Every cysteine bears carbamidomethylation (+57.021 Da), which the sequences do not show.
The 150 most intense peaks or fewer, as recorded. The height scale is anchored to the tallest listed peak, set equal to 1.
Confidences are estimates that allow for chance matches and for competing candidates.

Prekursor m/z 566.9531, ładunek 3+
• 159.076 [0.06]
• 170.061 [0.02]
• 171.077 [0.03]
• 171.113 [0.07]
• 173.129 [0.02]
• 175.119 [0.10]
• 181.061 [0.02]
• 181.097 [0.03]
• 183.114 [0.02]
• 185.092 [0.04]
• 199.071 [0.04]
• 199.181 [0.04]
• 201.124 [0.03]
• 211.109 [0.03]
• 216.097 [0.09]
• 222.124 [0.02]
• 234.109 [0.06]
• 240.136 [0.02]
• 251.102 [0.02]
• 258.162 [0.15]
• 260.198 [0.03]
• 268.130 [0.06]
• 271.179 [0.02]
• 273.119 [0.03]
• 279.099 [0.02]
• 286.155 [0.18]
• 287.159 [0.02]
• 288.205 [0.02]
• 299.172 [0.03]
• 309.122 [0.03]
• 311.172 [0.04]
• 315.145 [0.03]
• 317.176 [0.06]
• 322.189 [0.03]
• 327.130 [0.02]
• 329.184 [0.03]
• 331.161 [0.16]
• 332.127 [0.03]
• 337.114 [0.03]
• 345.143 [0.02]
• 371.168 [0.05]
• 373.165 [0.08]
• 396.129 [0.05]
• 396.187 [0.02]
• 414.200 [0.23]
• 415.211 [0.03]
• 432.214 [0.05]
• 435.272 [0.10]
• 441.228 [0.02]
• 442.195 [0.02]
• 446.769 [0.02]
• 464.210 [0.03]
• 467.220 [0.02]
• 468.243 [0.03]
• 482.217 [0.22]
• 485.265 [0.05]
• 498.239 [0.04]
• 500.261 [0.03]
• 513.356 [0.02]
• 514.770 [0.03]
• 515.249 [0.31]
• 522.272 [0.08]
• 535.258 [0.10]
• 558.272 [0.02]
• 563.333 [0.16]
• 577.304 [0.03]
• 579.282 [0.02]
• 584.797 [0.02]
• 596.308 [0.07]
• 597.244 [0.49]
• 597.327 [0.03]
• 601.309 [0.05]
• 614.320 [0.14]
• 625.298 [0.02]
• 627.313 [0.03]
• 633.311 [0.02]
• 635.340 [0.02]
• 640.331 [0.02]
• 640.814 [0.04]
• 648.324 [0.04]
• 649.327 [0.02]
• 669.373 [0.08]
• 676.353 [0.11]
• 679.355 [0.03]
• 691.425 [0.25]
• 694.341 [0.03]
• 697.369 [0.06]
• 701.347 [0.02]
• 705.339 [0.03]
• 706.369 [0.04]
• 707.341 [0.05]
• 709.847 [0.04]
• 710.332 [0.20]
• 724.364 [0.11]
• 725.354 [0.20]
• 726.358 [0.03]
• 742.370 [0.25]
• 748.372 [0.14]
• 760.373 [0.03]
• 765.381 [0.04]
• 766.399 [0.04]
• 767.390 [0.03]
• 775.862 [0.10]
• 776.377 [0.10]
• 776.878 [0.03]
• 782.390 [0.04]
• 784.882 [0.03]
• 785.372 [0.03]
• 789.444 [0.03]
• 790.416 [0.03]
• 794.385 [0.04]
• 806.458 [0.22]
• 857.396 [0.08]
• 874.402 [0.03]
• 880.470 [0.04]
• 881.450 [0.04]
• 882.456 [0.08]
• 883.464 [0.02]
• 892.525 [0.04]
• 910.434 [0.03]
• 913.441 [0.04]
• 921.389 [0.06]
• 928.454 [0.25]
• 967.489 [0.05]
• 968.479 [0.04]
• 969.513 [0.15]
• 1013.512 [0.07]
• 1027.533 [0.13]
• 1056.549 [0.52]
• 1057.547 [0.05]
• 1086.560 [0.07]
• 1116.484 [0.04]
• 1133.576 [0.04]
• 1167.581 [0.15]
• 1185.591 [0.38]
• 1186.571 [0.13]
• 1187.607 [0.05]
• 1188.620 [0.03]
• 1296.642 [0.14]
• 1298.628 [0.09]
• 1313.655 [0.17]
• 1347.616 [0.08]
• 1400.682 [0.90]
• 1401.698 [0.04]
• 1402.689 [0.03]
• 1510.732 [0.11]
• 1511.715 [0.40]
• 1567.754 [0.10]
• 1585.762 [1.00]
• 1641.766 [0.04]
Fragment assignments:
171.113: b2
175.119: y1
216.097: int. QS
251.102: int. SY
271.179: a3
273.119: int. GQS
279.099: int. YD
288.205: y2
299.172: b3
327.130: int. SQE-H2O
345.143: int. SQE
435.272: y3
485.265: y7^2
563.333: y4
625.298: b6-H2O
648.324: y10-H2O^2
691.425: y5
806.458: y6
969.513: y7
1056.549: y8
1057.547: y8 isotope
1167.581: y9-H2O
1185.591: y9
1313.655: y10
1400.682: y11
1510.732: y12-H2O
1511.715: y12-NH3
1567.754: y13-H2O
1585.762: y13
Best hit: LGQSQESYDKQFLR
Match confidence: 0.99
Alternatives: none in contention
PTMs: none | Elemental formula: C74H115N21O25 | Monoisotopic mass: 1697.8373 Da | Precursor error: +0.1 ppm | Matched intensity: 41% | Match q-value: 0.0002 | Residues whose order the peaks leave open: none

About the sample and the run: Taxonomy: Candida albicans. Enzymatic digestion was performed using trypsin. The experiment used Q Exactive as its mass spectrometer.